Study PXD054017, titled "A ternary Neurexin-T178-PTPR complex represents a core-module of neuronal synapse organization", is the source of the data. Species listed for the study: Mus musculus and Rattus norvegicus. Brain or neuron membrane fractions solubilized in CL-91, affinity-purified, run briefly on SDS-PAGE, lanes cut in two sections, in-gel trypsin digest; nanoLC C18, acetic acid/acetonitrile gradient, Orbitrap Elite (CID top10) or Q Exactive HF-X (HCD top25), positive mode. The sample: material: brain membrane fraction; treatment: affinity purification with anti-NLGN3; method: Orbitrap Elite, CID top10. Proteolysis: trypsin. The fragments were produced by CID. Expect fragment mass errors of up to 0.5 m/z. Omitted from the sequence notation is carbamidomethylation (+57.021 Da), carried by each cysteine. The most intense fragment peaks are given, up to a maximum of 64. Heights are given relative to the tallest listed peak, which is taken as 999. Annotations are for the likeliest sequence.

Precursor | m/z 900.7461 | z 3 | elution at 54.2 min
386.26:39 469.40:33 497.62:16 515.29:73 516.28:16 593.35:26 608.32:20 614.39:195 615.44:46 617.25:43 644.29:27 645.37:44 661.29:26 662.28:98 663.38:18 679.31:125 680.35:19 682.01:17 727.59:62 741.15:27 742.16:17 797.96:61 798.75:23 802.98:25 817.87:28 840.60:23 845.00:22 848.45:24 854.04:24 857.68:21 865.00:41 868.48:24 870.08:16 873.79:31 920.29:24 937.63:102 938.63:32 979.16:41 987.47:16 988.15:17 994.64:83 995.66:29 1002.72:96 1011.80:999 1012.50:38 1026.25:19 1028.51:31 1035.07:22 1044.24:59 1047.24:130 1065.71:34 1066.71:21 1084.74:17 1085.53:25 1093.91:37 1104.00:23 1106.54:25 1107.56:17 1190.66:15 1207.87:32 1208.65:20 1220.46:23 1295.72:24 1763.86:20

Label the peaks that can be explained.
y3 at 386.26; y8^2 at 469.40; y4 at 515.29; y4 13C at 516.28; b5 at 608.32; y5 at 614.39; y5 13C at 615.44; b6-H2O at 661.29; b6-NH3 at 662.28; b6-NH3 13C at 663.38; b6 at 679.31; b6 13C at 680.35; y6 at 727.59; y14^2 at 741.15; y15^2 at 797.96; y7 at 840.60; b16-H2O^2 at 845.00; b16^2 at 854.04; b9 at 920.29; y8 at 937.63; y8 13C at 938.63; y9 at 994.64; y9 13C at 995.66; y19-H2O^2 at 1002.72; y19^2 at 1011.80; b20-H2O^2 at 1035.07; b20^2 at 1044.24; y20^2 at 1047.24; y10 at 1065.71; y10 13C at 1066.71; y21^2 at 1104.00; b10 at 1106.54; b10 13C at 1107.56; b11 at 1220.46

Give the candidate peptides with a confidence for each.
YSNENAPGSWNGDQDAGPLLVENPR, probability 99%